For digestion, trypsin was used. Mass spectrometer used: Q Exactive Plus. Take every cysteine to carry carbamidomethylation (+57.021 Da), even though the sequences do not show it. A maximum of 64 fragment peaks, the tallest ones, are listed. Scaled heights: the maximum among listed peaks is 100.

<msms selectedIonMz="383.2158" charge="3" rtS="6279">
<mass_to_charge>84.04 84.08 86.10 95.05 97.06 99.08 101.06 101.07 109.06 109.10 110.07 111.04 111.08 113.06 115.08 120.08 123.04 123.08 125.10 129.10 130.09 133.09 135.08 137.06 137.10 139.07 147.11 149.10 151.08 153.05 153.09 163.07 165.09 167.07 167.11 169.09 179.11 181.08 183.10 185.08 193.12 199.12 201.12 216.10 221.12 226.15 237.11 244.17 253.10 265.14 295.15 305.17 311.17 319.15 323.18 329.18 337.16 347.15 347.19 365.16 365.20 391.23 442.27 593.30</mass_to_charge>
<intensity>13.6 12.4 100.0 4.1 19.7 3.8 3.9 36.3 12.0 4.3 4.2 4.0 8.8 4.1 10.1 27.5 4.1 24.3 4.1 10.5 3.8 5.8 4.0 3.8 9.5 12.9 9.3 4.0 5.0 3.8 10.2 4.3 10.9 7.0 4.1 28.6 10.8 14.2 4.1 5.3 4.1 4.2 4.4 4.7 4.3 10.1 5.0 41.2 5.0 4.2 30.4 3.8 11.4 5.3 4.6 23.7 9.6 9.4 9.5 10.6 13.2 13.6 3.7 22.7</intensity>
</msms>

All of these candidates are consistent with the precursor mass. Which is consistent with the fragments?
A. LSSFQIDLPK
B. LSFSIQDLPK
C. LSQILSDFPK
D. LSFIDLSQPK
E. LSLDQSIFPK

Best fit: C
Matches among the b and y ions: 3 for A, 3 for B, 7 for C, 3 for D and 4 for E.

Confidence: 99%
Matched peaks: L/I immonium at 86.10, y2 at 244.17, Q immonium at 101.07, F immonium at 120.08, b3 at 329.18, y5 at 593.30, Q-NH3 immonium at 84.04, y3 at 391.23, K-NH3 immonium at 84.08, b3-H2O at 311.17, y1-H2O at 129.10, y2-H2O at 226.15, y1 at 147.11, b2 at 201.12, y1-NH3 at 130.09, b4 at 442.27